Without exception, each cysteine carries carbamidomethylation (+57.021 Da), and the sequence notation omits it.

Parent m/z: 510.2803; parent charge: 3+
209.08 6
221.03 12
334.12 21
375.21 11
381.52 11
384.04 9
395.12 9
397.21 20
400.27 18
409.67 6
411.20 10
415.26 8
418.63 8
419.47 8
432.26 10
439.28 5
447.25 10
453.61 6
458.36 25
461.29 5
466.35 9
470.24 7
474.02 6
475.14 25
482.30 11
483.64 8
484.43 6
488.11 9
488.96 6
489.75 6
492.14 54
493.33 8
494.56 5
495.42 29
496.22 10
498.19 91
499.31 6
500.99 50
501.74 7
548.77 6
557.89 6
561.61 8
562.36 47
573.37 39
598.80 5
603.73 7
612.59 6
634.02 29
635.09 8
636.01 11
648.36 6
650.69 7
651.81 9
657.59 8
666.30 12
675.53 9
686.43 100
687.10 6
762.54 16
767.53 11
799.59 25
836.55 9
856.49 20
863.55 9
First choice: EK(+8.01)GTEITSIFYPK(+8.01)
Est. probability: 0.99
Bonds covered: 5 of 12 | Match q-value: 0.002 | Species: Staphylococcus aureus
Peak assignments:
| m/z | ion |
|---|---|
| 334.12 | b6 2+ |
| 397.21 | y3-H2O |
| 415.26 | y3 |
| 432.26 | y7 2+ |
| 557.89 | b10 2+ |
| 562.36 | y4 |
| 648.36 | b6-H2O |
| 666.30 | b6 |
| 675.53 | y5 |
| 762.54 | y6 |
| 767.53 | b7 |
| 863.55 | y7 |

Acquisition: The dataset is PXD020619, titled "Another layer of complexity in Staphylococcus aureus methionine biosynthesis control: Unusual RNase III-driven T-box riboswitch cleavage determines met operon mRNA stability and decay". Species of origin: Staphylococcus aureus subsp. aureus str. Newman. Proteins were proteolysed with trypsin. Dissociation method: CID. Fragment m/z values are accurate only to about 0.5.